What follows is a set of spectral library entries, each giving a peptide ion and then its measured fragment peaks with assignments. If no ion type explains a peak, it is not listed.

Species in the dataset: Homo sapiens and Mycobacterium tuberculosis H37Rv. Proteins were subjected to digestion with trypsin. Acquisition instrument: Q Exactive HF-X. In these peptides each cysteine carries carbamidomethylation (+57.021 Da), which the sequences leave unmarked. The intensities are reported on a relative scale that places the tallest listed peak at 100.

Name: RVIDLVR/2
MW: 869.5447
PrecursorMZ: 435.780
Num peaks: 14
112.087 13 imm. R-NH3
157.108 12 y1-H2O
158.092 20 y1-NH3
175.119 100 y1
387.271 64 y3
427.266 42 parent-NH3(2+)
467.259 11 b4-NH3
484.287 67 b4
580.344 12 b5-NH3
597.371 45 b5
615.382 21 y5
668.445 12 a6
696.439 14 b6
714.450 16 y6
Confidence: 0.98

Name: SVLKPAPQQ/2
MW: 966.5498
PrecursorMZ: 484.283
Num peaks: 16
101.071 19 imm. Q
130.050 27 y1-NH3
147.077 41 y1
159.113 100 a2
187.108 37 b2
258.108 7 y2-NH3
300.192 6 b3
355.161 16 y3-NH3
372.188 39 y3
394.207 8 internal PAPQ
540.278 22 y5
596.377 17 b6
651.346 7 y6-NH3
668.371 8 y6
764.430 8 y7-NH3
781.458 24 y7
Confidence: 0.99

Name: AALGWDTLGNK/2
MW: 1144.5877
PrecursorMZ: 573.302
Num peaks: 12
115.087 33 a2
129.102 55 y1-H2O
130.086 27 y1-NH3
143.082 31 b2
147.113 37 y1
159.092 46 imm. W
256.165 19 b3
318.177 36 y3
532.307 28 y5
647.337 46 y6
833.418 32 y7
890.438 100 y8
Confidence: 0.99

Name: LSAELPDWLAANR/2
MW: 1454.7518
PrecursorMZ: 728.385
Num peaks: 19
143.081 6 internal AA
159.076 8 internal SA
183.112 6 b2-H2O
185.129 7 internal LA
201.087 7 internal AE
201.123 9 b2
213.087 7 internal PD
243.134 8 internal EL
254.150 12 b3-H2O
288.118 17 internal SAE
373.210 6 a4
383.192 6 b4-H2O
401.203 17 b4
431.235 13 y4
544.318 10 y5
730.400 17 y6
845.422 8 y7
942.478 100 y8
1055.562 12 y9
Confidence: 0.99